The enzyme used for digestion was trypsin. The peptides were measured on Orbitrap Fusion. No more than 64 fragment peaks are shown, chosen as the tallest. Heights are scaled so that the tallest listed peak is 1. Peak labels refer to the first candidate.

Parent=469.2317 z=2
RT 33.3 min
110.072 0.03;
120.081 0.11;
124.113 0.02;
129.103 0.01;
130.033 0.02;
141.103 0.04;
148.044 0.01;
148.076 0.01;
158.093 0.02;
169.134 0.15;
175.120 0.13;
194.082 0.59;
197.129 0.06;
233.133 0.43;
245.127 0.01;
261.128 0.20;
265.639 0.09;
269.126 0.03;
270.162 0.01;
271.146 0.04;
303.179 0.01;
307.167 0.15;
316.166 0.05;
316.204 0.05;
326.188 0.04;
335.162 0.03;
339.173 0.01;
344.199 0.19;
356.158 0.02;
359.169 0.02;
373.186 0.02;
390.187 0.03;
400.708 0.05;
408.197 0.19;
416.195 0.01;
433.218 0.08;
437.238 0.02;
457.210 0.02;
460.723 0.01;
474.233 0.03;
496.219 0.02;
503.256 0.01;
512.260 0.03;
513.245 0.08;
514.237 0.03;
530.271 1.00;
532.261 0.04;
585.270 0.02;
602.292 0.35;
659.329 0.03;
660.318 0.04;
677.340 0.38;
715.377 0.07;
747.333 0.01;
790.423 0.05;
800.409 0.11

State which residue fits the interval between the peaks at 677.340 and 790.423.
The peaks are 113.083 apart, matching leucine or isoleucine (L/I) with residue mass 113.084.

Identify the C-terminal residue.
R, that is, arginine.

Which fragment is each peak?
y1 +R 175.120 | y4 +GNS 433.218 | y5 +P 530.271 | y5++ 265.639 | y6 +F 677.340 | y6++ 339.173 | y7 +L 790.423 | b2 +M(ox)L 261.128 | b3 +F 408.197 | y1-NH3 158.093 | y2-NH3 245.127 | y3-NH3 359.169 | y4-NH3 416.195 | y5-H2O 512.260 | y5-NH3 513.245 | y6-H2O 659.329 | y6-NH3 660.318 | b2-CH4SO 197.129 | b3-CH4SO 344.199 | b3-H2O 390.187 | a2 233.133 | parent-CH4SO++ 437.238 | parent-NH3++ 460.723 | internal-PGN 269.126 | internal-PGNS 356.158 | immonium F 120.081

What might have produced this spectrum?
M(ox)LFPGNSR, secure, 99%

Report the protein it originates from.
Uncharacterized protein (MEDL_7520, A0A8S3QCA1), residues 1 to 8 (shared; other genes: 1).

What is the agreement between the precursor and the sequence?
Calculated m/z: 469.2316; error: +0.1 ppm.

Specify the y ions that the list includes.
y1, y4, y5, y6 and y7.

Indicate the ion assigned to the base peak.
That's y5 at m/z 530.271, in other words the last 5 residues (PGNSR), charge 1+.